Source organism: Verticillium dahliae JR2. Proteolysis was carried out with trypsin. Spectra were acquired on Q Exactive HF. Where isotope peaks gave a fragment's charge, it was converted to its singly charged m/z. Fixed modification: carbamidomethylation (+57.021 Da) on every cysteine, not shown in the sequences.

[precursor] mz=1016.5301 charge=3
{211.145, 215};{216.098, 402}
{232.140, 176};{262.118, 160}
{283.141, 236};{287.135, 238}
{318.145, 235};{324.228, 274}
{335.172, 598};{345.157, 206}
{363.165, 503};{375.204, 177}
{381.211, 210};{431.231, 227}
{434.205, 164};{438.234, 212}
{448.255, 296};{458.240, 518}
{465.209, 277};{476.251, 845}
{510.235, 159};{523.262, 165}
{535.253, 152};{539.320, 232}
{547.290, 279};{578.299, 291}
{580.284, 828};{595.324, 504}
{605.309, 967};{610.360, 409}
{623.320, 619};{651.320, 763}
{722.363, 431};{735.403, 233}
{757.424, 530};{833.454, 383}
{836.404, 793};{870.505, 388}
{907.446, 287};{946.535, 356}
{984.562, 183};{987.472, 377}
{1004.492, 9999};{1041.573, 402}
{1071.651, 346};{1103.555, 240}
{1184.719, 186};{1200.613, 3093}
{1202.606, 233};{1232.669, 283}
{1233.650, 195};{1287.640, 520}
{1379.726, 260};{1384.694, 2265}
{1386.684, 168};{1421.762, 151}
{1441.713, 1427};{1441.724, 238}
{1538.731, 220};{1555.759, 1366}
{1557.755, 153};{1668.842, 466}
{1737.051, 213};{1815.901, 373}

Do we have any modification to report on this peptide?
Negative.

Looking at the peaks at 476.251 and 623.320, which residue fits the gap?
The observed gap, 147.069, agrees with the residue mass of phenylalanine (F), 147.068.

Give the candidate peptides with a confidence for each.
TGGFLFPILSQAFINGPSPVPANAAGGSFGR (prob. 0.99)

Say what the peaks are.
ion	m/z
y(2)+	232.140
y(5)+	523.262
y(6)+	580.284
y(7)+	651.320
y(8)+	722.363
y(9)+	836.404
y(10)+	907.446
y(11)+	1004.492
y(12)+	1103.555
y(13)+	1200.613
y(14)+	1287.640
y(15)+	1384.694
y(16)+	1441.713
y(17)+	1555.759
y(18)+	1668.842
y(19)+	1815.901
b(3)+	216.098
b(4)+	363.165
b(5)+	476.251
b(6)+	623.320
b(8)+	833.454
b(9)+	946.535
b(12)+	1232.669
b(13)+	1379.726
y(11)-NH3+	987.472
y(17)-NH3+	1538.731
b(4)-H2O+	345.157
b(5)-H2O+	458.240
b(6)-H2O+	605.309
a(4)+	335.172
a(5)+	448.255
a(6)+	595.324
internal-PI	211.145
internal-GGF	262.118
internal-PAN	283.141
internal-SQA	287.135
internal-PIL	324.228
internal-FIN	375.204
internal-PSPV	381.211
internal-SQAF	434.205
internal-PILSQ	539.320
internal-PILSQA	610.360